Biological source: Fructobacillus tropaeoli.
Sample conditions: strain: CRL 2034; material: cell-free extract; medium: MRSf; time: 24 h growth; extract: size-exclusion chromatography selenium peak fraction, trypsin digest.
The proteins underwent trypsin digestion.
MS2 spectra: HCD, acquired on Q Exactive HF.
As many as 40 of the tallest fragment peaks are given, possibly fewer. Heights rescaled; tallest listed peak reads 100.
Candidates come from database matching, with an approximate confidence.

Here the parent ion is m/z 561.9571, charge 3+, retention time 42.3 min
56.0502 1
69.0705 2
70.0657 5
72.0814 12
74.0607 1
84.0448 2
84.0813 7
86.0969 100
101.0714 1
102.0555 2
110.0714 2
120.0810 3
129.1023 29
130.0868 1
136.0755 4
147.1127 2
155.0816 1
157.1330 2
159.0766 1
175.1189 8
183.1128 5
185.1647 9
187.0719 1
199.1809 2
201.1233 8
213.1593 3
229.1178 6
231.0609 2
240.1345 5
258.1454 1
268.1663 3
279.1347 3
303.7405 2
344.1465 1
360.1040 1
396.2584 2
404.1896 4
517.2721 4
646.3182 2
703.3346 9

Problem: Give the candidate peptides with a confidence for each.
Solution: LDDEKPGLIGEINDR
Confidence: very high
Next best: nothing close

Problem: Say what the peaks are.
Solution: [(175.1189, "y1"), (404.1896, "y3"), (517.2721, "y4"), (646.3182, "y5"), (703.3346, "y6"), (229.1178, "b2"), (344.1465, "b3"), (201.1233, "a2"), (155.0816, "int(PG)"), (159.0766, "int(GE-CO)"), (187.0719, "int(GE)"), (231.0609, "int(DD)"), (240.1345, "int(EK-H2O)"), (258.1454, "int(EK)"), (268.1663, "int(PGL)"), (360.1040, "int(DDE)"), (396.2584, "int(KPGL)"), (70.0657, "imm(P)"), (84.0448, "imm(E-H2O)"), (84.0813, "imm(K-NH3)"), (86.0969, "imm(L/I)"), (102.0555, "imm(E)")]

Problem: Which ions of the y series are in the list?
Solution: y1, y3, y4, y5 and y6.